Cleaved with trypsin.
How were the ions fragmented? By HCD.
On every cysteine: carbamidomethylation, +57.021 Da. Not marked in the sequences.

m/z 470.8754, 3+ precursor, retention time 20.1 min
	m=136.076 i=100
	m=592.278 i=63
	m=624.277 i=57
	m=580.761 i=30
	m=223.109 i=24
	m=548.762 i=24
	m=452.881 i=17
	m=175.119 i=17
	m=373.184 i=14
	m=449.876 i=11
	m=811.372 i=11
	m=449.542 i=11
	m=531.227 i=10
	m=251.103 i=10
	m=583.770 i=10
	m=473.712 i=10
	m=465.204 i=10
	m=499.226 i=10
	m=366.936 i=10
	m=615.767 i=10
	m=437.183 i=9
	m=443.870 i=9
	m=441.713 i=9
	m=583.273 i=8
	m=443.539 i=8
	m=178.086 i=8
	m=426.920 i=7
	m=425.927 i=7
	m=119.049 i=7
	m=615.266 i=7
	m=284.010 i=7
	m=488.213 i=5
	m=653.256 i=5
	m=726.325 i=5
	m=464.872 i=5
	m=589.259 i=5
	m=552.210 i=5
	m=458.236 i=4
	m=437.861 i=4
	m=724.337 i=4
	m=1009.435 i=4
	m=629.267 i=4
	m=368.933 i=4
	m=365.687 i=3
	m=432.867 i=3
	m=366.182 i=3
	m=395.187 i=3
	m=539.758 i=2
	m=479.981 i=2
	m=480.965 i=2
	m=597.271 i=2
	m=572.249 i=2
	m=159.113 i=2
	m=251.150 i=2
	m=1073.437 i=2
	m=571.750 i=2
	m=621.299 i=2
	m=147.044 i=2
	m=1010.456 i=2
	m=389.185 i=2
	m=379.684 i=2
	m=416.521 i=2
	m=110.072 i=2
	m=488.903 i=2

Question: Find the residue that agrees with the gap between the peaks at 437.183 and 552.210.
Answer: With a residue mass of 115.027, aspartate (D) matches the gap of 115.027.

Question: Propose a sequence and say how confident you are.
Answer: YSVDRHTDM(ox)DR [99%]

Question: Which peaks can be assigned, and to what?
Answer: [(136.076, "imm. Y"), (592.278, "y10-CH4SO 2+"), (624.277, "y10 2+"), (580.761, "y9 2+"), (223.109, "a2"), (548.762, "y9-CH4SO 2+"), (175.119, "y1"), (373.184, "y3-CH4SO"), (449.876, "precursor-CH4SO 3+ isotope"), (449.542, "precursor-CH4SO 3+"), (531.227, "y8 2+"), (251.103, "b2"), (473.712, "y7 2+"), (465.204, "b4"), (499.226, "y8-CH4SO 2+"), (615.767, "y10-NH3 2+"), (437.183, "y3"), (441.713, "y7-CH4SO 2+"), (615.266, "y10-H2O 2+"), (488.213, "y4-CH4SO"), (653.256, "y5"), (464.872, "precursor-H2O 3+"), (589.259, "y5-CH4SO"), (552.210, "y4"), (458.236, "int. SVDR"), (572.249, "y9-NH3 2+"), (571.750, "y9-H2O 2+"), (621.299, "b5"), (379.684, "b6 2+"), (416.521, "y10 3+"), (110.072, "imm. H")]